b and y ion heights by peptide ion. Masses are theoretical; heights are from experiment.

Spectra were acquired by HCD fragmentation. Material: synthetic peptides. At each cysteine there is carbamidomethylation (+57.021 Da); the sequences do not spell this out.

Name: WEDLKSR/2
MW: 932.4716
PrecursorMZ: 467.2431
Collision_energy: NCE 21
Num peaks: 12
175.119 3 y(1)
262.151 12 y(2)
309.682 11 y(5)++
316.129 40 b(2)
374.203 10 y(6)++
390.246 13 y(3)
431.156 14 b(3)
503.330 20 y(4)
544.240 5 b(4)
618.357 100 y(5)
672.335 1 b(5)
747.400 34 y(6)

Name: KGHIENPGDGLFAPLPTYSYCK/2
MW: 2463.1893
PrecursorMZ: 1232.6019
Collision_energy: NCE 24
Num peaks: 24
307.143 12 y(2)
436.267 14 b(4)
470.207 11 y(3)
557.239 29 y(4)
565.309 24 b(5)
679.352 43 b(6)
720.302 9 y(5)
822.431 6 b(16)++
918.403 77 y(7)
948.453 100 b(9)
1079.534 9 b(20)++
1118.559 18 b(11)
1128.539 67 y(9)
1140.044 28 y(20)++
1159.549 16 b(21)++
1168.554 54 y(21)++
1199.577 31 y(10)
1265.627 27 b(12)
1336.664 65 b(13)
1346.645 12 y(11)
1516.750 86 y(13)
1546.801 51 b(15)
1785.852 36 y(16)
1899.895 10 y(17)

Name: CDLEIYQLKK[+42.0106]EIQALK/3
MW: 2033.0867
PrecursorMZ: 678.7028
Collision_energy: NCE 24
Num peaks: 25
147.113 6 y(1)
260.197 2 y(2)
276.065 35 b(2)
331.234 1 y(3)
389.149 17 b(3)
436.266 1 y(7)++
459.293 1 y(4)
500.314 4 y(8)++
518.192 14 b(4)
556.856 10 y(9)++
572.377 5 y(5)
620.885 8 y(10)++
631.276 6 b(5)
701.419 4 y(6)
702.417 59 y(11)++
731.866 2 b(11)++
758.958 71 y(12)++
823.480 90 y(13)++
871.525 12 y(7)
880.022 100 y(14)++
887.956 2 b(14)++
937.535 28 y(15)++
999.620 2 y(8)
1035.482 2 b(8)
1112.704 2 y(9)